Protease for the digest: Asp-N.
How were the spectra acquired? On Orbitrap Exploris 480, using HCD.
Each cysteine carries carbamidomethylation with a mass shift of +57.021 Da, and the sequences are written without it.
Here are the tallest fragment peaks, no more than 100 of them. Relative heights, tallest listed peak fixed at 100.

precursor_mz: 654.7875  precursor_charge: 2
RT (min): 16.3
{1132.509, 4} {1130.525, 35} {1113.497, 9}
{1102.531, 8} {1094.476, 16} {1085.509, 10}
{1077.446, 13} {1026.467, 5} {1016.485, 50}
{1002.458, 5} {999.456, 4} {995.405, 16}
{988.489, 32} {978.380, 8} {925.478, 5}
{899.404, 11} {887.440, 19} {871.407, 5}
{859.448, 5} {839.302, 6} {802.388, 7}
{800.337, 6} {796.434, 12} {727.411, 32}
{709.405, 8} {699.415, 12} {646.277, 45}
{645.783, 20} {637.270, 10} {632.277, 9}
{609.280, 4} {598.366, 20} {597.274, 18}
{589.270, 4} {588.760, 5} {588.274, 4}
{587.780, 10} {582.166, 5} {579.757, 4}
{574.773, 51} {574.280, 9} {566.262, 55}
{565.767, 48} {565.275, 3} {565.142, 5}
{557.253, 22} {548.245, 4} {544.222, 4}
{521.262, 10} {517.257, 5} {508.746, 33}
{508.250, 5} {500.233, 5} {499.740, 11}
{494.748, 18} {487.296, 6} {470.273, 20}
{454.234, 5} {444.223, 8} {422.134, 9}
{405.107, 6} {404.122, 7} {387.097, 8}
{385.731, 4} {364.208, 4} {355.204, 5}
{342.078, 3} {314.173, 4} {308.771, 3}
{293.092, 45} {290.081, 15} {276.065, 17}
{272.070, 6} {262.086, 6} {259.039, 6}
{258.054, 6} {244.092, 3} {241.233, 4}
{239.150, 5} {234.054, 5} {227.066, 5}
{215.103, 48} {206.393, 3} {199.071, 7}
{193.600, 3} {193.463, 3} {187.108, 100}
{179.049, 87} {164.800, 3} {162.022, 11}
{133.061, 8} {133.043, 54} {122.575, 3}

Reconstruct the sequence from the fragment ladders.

The precursor has m/z 654.7875 and charge 2+, which gives a neutral mass of 1307.560 Da.

y fragments, read from the C-terminus, starting with one water and one proton (19.018):
y1 179.049: +160.031 = C(+57.02)
y2 293.092: +114.043 = N
y3 422.134: +129.042 = E
y4 582.166: +160.032 = C(+57.02)
y6 839.302: +257.136 = maybe A + W, or E + K, or R + T; order not shown
y7 995.405: +156.103 = R
y8 1094.476: +99.071 = V
MH+ exceeds the last y ion by 214.09, corresponding to maybe D + V; order not shown

Stepping through the b ions from the N-terminus, beginning from a proton (1.007):
b2 215.103: +214.096 = maybe D + V; order not shown
b3 314.173: +99.070 = V
b4 470.273: +156.100 = R
b5 598.366: +128.093 = K
b6 727.411: +129.045 = E
b7 887.440: +160.029 = C(+57.02)
b8 1016.485: +129.045 = E
b9 1130.525: +114.040 = N
The last b ion falls 160.03 short of MH+ minus water, which corresponds to C(+57.02)

Together the steps give {214.096}VRKECENC, with each open stretch written as its mass.

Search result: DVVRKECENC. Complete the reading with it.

- DV: calculated 214.095, observed 214.096
Whole peptide: calculated 1307.560 Da, measured 1307.560.

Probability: 99%
Labelled peaks:
ion	m/z
a2	187.108
y1	179.049
C(cam) immonium	133.043
b8	1016.485
b2	215.103
b9(2+)	565.767
y2	293.092
precursor-NH3(2+)	646.277
b9	1130.525
b8(2+)	508.746
a8	988.489
b6	727.411
b9-NH3(2+)	557.253
precursor-H2O(2+)	645.783
b5	598.366
b4	470.273
b7	887.440
y9(2+)	597.274
y2-NH3	276.065
y7	995.405
y8	1094.476
int EC	290.081
y8-NH3	1077.446
a6	699.415
b8-H2O(2+)	499.740
y3	422.134
int RKEC	574.280
b9-NH3	1113.497
y7-NH3	978.380
a9	1102.531
b6-H2O	709.405
b7(2+)	444.223
y3-H2O	404.122
y3-NH3	405.107
y6	839.302
int EC-H2O	272.070
int EC-CO	262.086
y9-NH3(2+)	588.760
y4-NH3	565.142
b6-H2O(2+)	355.204
y4	582.166
a7	859.448
b8-NH3(2+)	500.233
b8-NH3	999.456
b6(2+)	364.208
b3	314.173
y9-H2O(2+)	588.274
int EN	244.092